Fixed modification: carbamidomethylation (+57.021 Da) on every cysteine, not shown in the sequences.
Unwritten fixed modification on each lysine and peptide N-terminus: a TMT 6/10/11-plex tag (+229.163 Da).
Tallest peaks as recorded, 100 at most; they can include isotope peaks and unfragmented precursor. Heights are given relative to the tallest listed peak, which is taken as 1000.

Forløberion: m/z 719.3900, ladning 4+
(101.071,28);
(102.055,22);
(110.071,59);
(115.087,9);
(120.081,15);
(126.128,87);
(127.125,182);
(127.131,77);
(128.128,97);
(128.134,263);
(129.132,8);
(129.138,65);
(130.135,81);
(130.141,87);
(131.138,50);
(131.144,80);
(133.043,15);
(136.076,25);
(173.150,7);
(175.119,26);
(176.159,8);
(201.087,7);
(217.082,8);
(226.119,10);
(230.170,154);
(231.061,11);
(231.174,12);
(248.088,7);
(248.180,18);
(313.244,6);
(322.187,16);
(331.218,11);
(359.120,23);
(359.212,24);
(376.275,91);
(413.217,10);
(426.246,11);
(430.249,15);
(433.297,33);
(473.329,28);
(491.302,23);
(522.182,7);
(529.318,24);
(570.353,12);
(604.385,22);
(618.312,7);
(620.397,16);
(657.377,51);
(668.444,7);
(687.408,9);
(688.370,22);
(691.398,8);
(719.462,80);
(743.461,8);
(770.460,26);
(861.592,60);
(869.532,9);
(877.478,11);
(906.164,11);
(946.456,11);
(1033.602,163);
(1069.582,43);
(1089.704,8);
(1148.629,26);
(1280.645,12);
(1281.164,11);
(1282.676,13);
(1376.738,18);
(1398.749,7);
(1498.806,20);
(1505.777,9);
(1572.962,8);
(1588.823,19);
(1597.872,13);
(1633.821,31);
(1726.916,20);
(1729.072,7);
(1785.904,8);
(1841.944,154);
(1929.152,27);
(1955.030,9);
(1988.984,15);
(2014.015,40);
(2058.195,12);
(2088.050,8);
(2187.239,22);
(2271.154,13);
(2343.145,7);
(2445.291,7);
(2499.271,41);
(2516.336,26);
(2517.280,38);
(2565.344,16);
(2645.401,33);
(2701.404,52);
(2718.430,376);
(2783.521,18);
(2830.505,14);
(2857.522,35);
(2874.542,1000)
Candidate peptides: {"EAVQLVNTREEVEDLCRLDK": "near certain"}
Mods: only the fixed ones
Calculated monoisotopic mass: 2873.5323 Da
Error: -0.5 ppm
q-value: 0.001
Protein match: Delta-1-pyrroline-5-carboxylate synthase (ALDH18A1, P54886)
Position in protein: 531-550
Organism: Homo sapiens
Residues the ladder does not order: N7-E10, C16-R17
Assignments: 101.071 [imm. Q], 102.055 [imm. E], 126.128 [reporter], 127.125 [reporter], 127.131 [reporter], 128.128 [reporter], 128.134 [reporter], 129.132 [reporter], 129.138 [reporter], 130.135 [reporter], 130.141 [reporter], 131.138 [reporter], 131.144 [reporter], 133.043 [imm. C(cam)], 230.170 [tag ion], 231.174 [tag ion iso1], 331.218 [a1], 359.212 [b1], 376.275 [y1], 430.249 [b2], 491.302 [y2], 529.318 [b3], 604.385 [y3], 657.377 [b4], 743.461 [y4-17], 770.460 [b5], 869.532 [b6], 1033.602 [y6], 1148.629 [y7], 1376.738 [y9], 1498.806 [b11], 1505.777 [y10], 1597.872 [b12], 1726.916 [b13], 1841.944 [b14], 1955.030 [b15], 1988.984 [y14-17], 2088.050 [y15-17], 2271.154 [b17], 2445.291 [y18], 2499.271 [b19], 2516.336 [y19], 2874.542 [parent]

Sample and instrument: This one is from Homo sapiens. Conditions of this sample: material: esophageal biopsy; multiplexed: Barrett's esophagus, paired adjacent normal and non-Barrett's control biopsies. Enzyme: trypsin. Mass spectrometer used: Q Exactive HF-X. Fragment peaks have been charge-reduced to 1+ wherever their charge could be determined.